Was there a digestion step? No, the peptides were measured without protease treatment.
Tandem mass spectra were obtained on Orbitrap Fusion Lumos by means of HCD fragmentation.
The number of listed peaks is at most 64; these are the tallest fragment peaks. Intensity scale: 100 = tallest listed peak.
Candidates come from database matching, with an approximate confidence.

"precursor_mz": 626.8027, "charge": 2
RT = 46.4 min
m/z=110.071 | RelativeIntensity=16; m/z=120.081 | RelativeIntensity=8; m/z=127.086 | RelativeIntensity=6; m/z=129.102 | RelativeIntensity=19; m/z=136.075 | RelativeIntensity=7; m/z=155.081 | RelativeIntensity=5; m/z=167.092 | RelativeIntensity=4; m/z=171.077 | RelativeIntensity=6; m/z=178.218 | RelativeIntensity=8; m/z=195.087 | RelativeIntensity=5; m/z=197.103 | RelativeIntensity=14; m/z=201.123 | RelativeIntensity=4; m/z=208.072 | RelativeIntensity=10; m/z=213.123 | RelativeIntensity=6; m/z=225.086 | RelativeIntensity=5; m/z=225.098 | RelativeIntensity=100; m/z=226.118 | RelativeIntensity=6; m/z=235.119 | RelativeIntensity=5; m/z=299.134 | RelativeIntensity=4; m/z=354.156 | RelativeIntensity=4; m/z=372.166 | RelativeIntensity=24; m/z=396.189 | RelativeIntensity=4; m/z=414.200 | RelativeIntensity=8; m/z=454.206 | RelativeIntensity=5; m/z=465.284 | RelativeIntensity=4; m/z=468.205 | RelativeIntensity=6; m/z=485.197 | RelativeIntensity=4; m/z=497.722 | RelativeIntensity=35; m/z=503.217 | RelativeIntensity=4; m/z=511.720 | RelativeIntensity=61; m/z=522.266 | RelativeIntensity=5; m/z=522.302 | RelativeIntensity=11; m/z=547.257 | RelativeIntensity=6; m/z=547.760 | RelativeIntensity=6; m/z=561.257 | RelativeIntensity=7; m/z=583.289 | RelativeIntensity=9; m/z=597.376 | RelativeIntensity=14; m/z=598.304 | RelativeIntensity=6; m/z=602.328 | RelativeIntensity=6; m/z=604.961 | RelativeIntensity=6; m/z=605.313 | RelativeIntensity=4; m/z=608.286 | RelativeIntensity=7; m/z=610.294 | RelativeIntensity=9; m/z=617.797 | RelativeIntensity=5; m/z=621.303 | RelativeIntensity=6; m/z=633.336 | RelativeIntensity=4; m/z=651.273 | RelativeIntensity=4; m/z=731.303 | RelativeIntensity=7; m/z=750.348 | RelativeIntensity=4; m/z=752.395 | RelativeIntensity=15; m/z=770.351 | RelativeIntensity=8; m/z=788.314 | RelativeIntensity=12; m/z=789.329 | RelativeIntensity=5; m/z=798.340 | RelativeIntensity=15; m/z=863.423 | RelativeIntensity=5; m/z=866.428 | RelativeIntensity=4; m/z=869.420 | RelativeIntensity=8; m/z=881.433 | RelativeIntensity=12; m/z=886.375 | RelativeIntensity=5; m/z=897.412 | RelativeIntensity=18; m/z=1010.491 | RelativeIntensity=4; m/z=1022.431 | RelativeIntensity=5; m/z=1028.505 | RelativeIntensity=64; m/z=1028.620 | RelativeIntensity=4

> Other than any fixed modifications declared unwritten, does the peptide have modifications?
None.

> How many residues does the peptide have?
A total of 11 residues.

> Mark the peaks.
H immonium (110.071) | F immonium (120.081) | internal GP-CO (127.086) | internal GP (155.081) | a2 (197.103) | b2 (225.098) | internal PH (235.119) | b3-H2O (354.156) | b3 (372.166) | y4 (465.284) | b9(2+) (511.720) | y5 (522.302) | b10(2+) (561.257) | y10(2+) (583.289) | p-H2O(2+) (617.797) | y6-H2O (633.336) | b6 (731.303) | y7 (752.395) | b7 (788.314) | y8-H2O (863.423) | y8 (881.433) | y9-H2O (1010.491) | b9 (1022.431) | y9 (1028.505)

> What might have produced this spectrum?
1. SHFETEGPHVL (confidence 99%)

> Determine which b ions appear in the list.
b2, b3, b6, b7, b9 and b10.

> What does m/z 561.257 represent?
The identity of the m/z 561.257 peak is b10(2+): the first 10 residues (SHFETEGPHV), charge 2+.